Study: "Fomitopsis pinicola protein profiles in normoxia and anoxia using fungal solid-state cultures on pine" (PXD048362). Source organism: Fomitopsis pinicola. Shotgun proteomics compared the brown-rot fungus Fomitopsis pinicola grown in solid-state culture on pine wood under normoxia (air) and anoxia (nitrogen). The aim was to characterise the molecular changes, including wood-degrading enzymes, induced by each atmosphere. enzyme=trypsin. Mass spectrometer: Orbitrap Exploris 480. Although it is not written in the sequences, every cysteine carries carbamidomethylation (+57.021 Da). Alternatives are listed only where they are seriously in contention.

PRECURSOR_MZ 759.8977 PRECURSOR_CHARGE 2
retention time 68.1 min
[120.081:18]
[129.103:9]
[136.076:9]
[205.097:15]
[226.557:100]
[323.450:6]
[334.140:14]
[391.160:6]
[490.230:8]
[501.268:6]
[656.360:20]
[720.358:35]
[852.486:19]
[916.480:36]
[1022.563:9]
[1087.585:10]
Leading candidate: FGEVGLPVPSM[+15.9949]EIK
ID confidence: 90%
PTMs: oxidation on M11
Formula: C69H111N15O21S
Calculated mass: 1517.7800 Da
Precursor mass error: +0.6 ppm
Matched intensity: 54%
Fragment assignments: 720.358 -> y6, 916.480 -> y8 +PV, 205.097 -> b2 +FG, 334.140 -> b3 +E, 490.230 -> b5 +VG, 129.103 -> y1-H2O, 656.360 -> y6-CH4SO, 852.486 -> y8-CH4SO, 120.081 -> imm. F